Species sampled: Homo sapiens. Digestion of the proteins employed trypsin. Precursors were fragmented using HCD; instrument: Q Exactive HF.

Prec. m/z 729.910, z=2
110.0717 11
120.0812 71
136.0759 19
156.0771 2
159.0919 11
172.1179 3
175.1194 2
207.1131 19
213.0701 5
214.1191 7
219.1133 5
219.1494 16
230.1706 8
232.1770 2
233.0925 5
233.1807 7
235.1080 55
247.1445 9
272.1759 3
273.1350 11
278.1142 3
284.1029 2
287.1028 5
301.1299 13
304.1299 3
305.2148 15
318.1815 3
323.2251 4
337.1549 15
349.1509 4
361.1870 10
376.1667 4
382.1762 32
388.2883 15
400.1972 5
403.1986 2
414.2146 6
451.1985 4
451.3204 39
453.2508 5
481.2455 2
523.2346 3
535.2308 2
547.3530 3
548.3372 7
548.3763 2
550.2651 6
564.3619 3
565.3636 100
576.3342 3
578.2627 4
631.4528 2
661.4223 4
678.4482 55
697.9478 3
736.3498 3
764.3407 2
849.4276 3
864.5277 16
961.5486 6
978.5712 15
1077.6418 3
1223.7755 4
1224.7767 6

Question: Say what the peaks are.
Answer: 565.36 y2 | 120.08 F immonium | 235.11 b2 | 678.45 y3 | 451.32 y1 | 382.18 b3 | 136.08 Y immonium | 207.11 a2 | 219.15 FV-CO internal | 864.53 y4 | 978.57 y5 | 305.21 tag ion | 301.13 NW internal | 159.09 W immonium | 273.14 NW-CO internal | 361.19 FVN internal | 247.14 FV internal | 214.12 VN internal | 548.34 y2-NH3 | 414.21 NWI internal | 961.55 y5-NH3 | 453.25 a4 | 219.11 AF internal | 400.20 VNW internal | 578.26 b5-NH3 | 661.42 y3-NH3 | 318.18 AFV internal | 1077.64 y6 | 547.35 y2-H2O | 481.25 b4 | 764.34 b6-NH3

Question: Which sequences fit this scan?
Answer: YAFVNWINK(+304.21) - very high

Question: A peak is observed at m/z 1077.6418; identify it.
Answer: Peak at m/z 1077.6418, assigned y6: the last 6 residues (VNWINK), charge 1+.

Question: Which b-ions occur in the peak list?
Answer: b2, b3 and b4.